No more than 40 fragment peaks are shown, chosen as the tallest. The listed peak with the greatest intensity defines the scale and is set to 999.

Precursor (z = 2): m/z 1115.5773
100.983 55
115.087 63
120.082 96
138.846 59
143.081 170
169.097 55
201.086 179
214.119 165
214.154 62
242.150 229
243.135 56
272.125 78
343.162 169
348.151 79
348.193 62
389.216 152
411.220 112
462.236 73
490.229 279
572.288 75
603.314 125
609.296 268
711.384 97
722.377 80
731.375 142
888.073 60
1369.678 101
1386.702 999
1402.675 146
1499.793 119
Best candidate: unknown
Measured neutral mass: 2229.140 Da

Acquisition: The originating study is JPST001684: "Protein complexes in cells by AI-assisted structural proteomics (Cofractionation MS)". Sample species: Bacillus subtilis subsp. subtilis str. 168. Sample conditions: strain: 168. Digestion was done with trypsin. Tandem mass spectra were obtained on Q Exactive.